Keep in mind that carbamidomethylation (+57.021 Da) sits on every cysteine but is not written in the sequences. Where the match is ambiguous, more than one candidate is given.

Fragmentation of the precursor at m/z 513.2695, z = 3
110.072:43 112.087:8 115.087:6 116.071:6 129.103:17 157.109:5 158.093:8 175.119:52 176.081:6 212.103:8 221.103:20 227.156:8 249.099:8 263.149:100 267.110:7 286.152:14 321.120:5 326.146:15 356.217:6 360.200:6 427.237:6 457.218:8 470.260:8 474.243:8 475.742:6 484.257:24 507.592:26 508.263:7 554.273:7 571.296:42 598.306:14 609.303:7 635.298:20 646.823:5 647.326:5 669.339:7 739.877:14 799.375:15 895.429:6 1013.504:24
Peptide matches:
* RRPDTLNNPNNAR (99%)
PTMs: none
Mass error: -0.2 ppm
Matched intensity: 62%
Protein match: U3 small nucleolar ribonucleoprotein Mpp10 (NCU03952, Q7RZB5)
Residues: 567-579
Organism: Neurospora crassa
Residues whose order the peaks leave open: P3-D4, T5-L6
Peak annotations:
110.072 43 unassigned
112.087 8 imm. R-NH3
115.087 6 unassigned
116.071 6 unassigned
129.103 17 unassigned
157.109 5 b2 2+
158.093 8 y1-NH3
175.119 52 y1
176.081 6 unassigned
212.103 8 internal NP
221.103 20 unassigned
227.156 8 unassigned
249.099 8 unassigned
263.149 100 b4 2+
267.110 7 unassigned
286.152 14 y5 2+
321.120 5 unassigned
326.146 15 internal NNP
356.217 6 unassigned
360.200 6 y3
427.237 6 b7 2+
457.218 8 y4-NH3
470.260 8 unassigned
474.243 8 y4
475.742 6 b8-NH3 2+
484.257 24 b8 2+
507.592 26 parent-NH3 3+
508.263 7 b4-NH3
554.273 7 y5-NH3
571.296 42 y5
598.306 14 unassigned
609.303 7 unassigned
635.298 20 unassigned
646.823 5 b11 2+
647.326 5 b11 2+ M+1
669.339 7 unassigned
739.877 14 unassigned
799.375 15 y7
895.429 6 unassigned
1013.504 24 unassigned

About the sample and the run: Organism(s): Neurospora crassa. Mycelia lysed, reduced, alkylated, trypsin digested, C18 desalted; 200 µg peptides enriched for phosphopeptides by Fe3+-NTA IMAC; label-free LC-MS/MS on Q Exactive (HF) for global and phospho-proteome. Experimental condition: strain: FGSC 2489; genotype: wild type; medium: Vogel's salts, pre-grown on 2% sucrose; treatment: D-galacturonic acid + L-rhamnose; dose: 1 mM each; time: 2 minute. Digest: trypsin.